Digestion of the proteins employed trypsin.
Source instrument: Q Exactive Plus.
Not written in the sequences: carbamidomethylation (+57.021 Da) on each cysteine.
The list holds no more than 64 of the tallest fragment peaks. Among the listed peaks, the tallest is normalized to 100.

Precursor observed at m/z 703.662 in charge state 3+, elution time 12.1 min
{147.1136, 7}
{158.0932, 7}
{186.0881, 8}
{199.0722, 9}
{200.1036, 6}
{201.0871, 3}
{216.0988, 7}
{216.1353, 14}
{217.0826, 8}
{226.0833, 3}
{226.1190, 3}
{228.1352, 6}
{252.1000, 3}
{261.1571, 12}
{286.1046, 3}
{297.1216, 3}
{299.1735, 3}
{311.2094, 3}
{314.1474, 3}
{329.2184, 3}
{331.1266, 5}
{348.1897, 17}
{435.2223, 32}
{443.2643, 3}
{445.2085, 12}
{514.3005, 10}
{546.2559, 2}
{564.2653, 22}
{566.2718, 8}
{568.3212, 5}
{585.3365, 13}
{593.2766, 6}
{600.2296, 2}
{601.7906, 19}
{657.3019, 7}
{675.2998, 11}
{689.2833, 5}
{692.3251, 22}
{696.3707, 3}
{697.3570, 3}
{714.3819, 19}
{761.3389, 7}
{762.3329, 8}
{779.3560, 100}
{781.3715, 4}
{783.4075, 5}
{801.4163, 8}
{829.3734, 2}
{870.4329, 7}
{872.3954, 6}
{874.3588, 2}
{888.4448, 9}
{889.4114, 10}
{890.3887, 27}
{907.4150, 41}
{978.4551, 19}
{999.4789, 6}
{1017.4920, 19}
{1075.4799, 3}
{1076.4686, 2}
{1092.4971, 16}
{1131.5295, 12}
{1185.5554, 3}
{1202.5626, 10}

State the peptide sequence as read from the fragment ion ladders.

The precursor m/z of 703.662 at charge 3+ translates to a neutral mass of 2107.964 Da.

y series, read from the C-terminus, beginning at water plus a proton (19.018):
y1 147.1136: +128.0958 = K
y2 261.1571: +114.0435 = N
y3 348.1897: +87.0326 = S
y4 435.2223: +87.0326 = S
y5 564.2653: +129.0430 = E
y6 692.3251: +128.0598 = Q
y7 779.3560: +87.0309 = S
y8 907.4150: +128.0590 = Q
y9 978.4551: +71.0401 = A
y10 1092.4971: +114.0420 = N
MH+ minus the last y ion: 1016.47 = an unresolved gap

In the b series, reading runs from the N-terminus and begins at a proton (1.007):
b2 216.1353: +215.1280 = a mass that would fit K + S
b3 329.2184: +113.0831 = L/I
b4 443.2643: +114.0459 = N
b5 514.3005: +71.0362 = A
b6 585.3365: +71.0360 = A
b7 714.3819: +129.0454 = E
b8 801.4163: +87.0344 = S
b9 888.4448: +87.0285 = S
b10 1017.4920: +129.0472 = E
b11 1131.5295: +114.0375 = N
b12 1202.5626: +71.0331 = A

These steps get as far as [215.1280 Da]LNAAESSENAQSQESSNK, leaving the gaps open. L = Leu or Ile.

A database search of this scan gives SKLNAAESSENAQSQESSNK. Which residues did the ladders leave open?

215.1280: SK, 215.127 by calculation
Total: 2107.962 Da calculated, 2107.964 Da from the precursor.

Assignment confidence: 99%
Ions assigned:
  779.3560 y7
  907.4150 y8
  435.2223 y4
  890.3887 y8-NH3
  564.2653 y5
  692.3251 y6
  1017.4920 b10
  601.7906 b12++
  714.3819 b7
  978.4551 y9
  348.1897 y3
  1092.4971 y10
  216.1353 b2
  585.3365 b6
  261.1571 y2
  445.2085 y8-H2O++
  1131.5295 b11
  675.2998 y6-NH3
  889.4114 y8-H2O
  1202.5626 b12
  514.3005 b5
  888.4448 b9
  199.0722 int ES-H2O
  762.3329 y7-NH3
  801.4163 b8
  186.0881 int NA
  217.0826 int ES
  566.2718 b11++
  761.3389 y7-H2O
  657.3019 b13-NH3++
  870.4329 b9-H2O
  158.0932 int NA-CO
  147.1136 y1
  216.0988 int QS
  200.1036 int AQ
  872.3954 b17-H2O++
  999.4789 b10-H2O
  593.2766 b12-NH3++
  228.1352 int LN
  783.4075 b8-H2O
  331.1266 int SEN
  329.2184 b3
  696.3707 b7-H2O
  201.0871 int AE
  1075.4799 y10-NH3
  299.1735 int LNA
  311.2094 b3-H2O
  314.1474 int NAQ
  443.2643 b4
  697.3570 b7-NH3
  1185.5554 b12-NH3
  546.2559 y5-H2O
  829.3734 b16-NH3++